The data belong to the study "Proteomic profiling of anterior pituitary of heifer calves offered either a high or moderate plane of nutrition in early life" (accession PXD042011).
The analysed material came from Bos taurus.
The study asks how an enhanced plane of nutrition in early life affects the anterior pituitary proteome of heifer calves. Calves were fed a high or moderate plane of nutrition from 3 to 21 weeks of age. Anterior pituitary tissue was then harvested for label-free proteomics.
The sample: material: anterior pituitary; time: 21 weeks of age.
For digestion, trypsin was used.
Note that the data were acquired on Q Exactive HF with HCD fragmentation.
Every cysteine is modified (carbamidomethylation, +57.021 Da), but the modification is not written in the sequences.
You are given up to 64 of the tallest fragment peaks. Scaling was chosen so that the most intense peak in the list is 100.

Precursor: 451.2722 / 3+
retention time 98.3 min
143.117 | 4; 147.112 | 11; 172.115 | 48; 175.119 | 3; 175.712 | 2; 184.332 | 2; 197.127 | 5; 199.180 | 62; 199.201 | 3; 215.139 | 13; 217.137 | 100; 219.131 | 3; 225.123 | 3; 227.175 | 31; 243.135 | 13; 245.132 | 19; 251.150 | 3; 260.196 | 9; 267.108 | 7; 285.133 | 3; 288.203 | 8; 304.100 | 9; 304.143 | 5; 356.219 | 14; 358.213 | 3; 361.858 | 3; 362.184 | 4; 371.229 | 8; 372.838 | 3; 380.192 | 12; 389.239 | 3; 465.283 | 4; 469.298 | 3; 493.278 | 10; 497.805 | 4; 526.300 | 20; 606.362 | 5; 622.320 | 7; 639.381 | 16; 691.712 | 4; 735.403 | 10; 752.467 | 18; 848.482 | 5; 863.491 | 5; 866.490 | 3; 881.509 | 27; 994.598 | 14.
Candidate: MLLLEILHEIK 99%
PTMs: none
Formula: C63H110N14O16S
Mass error: +0.2 ppm
Intensity explained: 75%
Cleavages seen: 9 of 10
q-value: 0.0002
Protein's organism: Bos taurus
Precursor neutral mass: 1350.795 Da
Peak identities: y1 (147.112); internal LL-CO (199.180); internal LE-CO (215.139); a2 (217.137); internal LE-H2O (225.123); internal LL (227.175); internal LE (243.135); b2 (245.132); internal LH (251.150); y2 (260.196); internal HE (267.108); internal LLE (356.219); b3 (358.213); internal LHE-H2O (362.184); y3-H2O (371.229); internal LHE (380.192); y3 (389.239); internal EILH (493.278); y8^2+ (497.805); y4 (526.300); y5 (639.381); y6 (752.467); y7-H2O (863.491); y7 (881.509); y8 (994.598)